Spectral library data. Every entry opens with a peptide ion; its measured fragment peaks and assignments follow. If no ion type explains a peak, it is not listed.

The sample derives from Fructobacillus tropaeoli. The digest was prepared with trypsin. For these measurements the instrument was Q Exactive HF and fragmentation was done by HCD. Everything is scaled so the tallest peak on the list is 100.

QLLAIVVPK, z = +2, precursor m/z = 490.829
[244.165,100%] y2
[86.097,76%] Imm-L/I
[214.155,27%] a2
[197.128,24%] internal-VP
[70.066,19%] Imm-P
[338.206,17%] b3-NH3
[72.081,17%] Imm-V
[226.155,15%] y2-H2O
[129.102,14%] y1-H2O
[284.196,14%] internal-AIV
[147.113,13%] y1
[343.233,11%] y3
[521.344,11%] b5-H2O
[224.139,11%] b2-H2O
[408.260,11%] b4-H2O
[620.412,11%] b6-H2O
[84.081,10%] Imm-K-NH3
[397.280,10%] internal-LAIV
[409.244,9%] b4-NH3
[185.128,9%] internal-LA
[442.302,8%] y4
[242.150,8%] b2
[626.422,8%] y6
[157.133,8%] internal-LA-CO
[383.264,7%] internal-AIVV
[298.212,7%] internal-LLA
[555.386,6%] y5
[101.071,6%] a1
[84.045,6%] Imm-Q-NH3
[213.159,4%] internal-IV
[481.822,4%] precursor-H2O++
[337.222,4%] b3-H2O
[225.122,4%] b2-NH3
[101.108,4%] Imm-K
[169.133,4%] internal-VP-CO
Confidence in the match: 0.99